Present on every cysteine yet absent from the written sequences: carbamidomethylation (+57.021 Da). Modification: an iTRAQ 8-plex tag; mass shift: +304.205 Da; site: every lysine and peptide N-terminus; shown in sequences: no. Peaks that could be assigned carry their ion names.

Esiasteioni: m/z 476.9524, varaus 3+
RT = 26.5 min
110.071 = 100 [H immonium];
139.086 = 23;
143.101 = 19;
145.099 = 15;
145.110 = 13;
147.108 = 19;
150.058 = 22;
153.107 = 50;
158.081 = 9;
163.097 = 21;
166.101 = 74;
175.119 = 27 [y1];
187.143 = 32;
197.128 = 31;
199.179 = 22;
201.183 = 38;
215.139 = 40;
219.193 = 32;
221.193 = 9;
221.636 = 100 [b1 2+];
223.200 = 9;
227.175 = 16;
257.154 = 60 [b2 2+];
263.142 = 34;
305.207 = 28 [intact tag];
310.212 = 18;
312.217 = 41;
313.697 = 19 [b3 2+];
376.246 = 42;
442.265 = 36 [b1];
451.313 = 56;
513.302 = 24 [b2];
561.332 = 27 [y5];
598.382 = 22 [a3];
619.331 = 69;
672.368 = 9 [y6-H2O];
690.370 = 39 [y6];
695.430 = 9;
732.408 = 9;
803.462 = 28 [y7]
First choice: HALLETALTR - 98%
Modifications: only the fixed ones
Elemental formula: C56[13C]7H109N18[15N]O18
Monoisotopic mass: 1427.8403 Da
Mass error: -3.5 ppm
Backbone bonds with an ion: 6 of 9
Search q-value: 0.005
Observed mass: 1427.835 Da
Stretches of unproven order: T6-T9

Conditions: Digestion: trypsin. The measurements were made on Q Exactive.